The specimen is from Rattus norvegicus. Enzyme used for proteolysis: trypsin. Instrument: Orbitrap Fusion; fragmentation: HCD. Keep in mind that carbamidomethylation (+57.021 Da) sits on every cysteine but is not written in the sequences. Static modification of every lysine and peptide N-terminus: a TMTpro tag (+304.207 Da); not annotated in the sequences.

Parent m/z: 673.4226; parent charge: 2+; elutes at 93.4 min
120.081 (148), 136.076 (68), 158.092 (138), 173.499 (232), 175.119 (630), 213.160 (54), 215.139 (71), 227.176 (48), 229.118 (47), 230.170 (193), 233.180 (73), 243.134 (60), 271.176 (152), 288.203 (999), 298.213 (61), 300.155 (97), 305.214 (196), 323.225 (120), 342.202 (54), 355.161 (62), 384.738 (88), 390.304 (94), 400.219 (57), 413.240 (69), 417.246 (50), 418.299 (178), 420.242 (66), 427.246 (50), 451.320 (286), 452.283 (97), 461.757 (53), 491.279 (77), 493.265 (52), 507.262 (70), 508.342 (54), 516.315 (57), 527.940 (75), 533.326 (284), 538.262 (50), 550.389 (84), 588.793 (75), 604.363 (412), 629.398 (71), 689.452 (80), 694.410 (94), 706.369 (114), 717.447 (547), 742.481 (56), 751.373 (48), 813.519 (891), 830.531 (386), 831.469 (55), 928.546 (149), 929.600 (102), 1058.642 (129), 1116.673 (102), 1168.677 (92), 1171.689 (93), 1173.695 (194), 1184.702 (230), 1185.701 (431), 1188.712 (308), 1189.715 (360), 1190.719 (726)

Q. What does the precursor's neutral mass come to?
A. Taking the proton mass 1.00728 off the m/z and then multiplying by 2 gives 1344.831 Da.

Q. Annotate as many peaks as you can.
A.
- 175.119: y1
- 288.203: y2
- 417.246: y3
- 516.315: y4
- 629.398: y5
- 742.481: y6
- 813.519: y7
- 928.546: y8
- 418.299: b1
- 533.326: b2
- 604.363: b3
- 717.447: b4
- 830.531: b5
- 929.600: b6
- 1058.642: b7
- 158.092: y1-NH3
- 271.176: y2-NH3
- 400.219: y3-NH3
- 390.304: a1
- 689.452: a4
- 213.160: internal-LV
- 215.139: internal-EL-CO
- 227.176: internal-IL
- 229.118: internal-VE
- 243.134: internal-EL
- 298.213: internal-AIL
- 300.155: internal-DAI
- 342.202: internal-LVE
- 413.240: internal-DAIL
- 305.214: intact tag

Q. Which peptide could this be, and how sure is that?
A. LDAILVELR
Estimated probability: 99%
Could also be: -

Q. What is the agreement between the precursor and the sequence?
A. m/z (calc) = 673.4223; error = +0.4 ppm.

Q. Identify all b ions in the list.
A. b1, b2, b3, b4, b5, b6 and b7.

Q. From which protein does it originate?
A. Hexosyltransferase (B3galt6, D3ZQC1), residues 159 to 167.

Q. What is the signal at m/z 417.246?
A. Peak m/z 417.246 -> y3: the last 3 residues (ELR), charge 1+.